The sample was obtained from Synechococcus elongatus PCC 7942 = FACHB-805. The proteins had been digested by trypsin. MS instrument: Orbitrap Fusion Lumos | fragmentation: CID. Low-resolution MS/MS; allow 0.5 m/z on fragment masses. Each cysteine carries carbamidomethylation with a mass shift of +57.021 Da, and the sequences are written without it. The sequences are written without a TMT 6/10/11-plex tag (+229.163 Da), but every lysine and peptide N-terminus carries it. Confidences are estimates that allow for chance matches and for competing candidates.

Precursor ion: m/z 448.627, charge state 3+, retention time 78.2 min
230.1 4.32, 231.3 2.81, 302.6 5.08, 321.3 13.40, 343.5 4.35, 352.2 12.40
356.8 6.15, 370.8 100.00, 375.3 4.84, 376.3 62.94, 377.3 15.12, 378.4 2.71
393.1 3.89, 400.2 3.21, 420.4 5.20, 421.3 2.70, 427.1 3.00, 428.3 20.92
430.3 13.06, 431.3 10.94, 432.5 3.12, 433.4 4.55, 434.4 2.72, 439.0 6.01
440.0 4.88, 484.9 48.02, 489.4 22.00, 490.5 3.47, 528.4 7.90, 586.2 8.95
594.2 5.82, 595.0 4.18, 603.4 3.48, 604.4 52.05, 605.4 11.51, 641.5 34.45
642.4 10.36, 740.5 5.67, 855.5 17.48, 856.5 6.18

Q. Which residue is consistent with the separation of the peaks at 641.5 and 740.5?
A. Observed difference: 99.0. Matching residue: valine (V). Residue mass: 99.1.

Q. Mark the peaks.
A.
ion	m/z
b4^2	321.3
y4^2	352.2
b5^2	370.8
y1	376.3
y1 isotope	377.3
b6^2	428.3
b7^2	484.9
y2	489.4
y2 isotope	490.5
b3	528.4
y3	604.4
y3 isotope	605.4
b4	641.5
b4 isotope	642.4
b5	740.5
b6	855.5
b6 isotope	856.5

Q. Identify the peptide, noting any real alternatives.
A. GIQLVDLK
Probability correct: 99%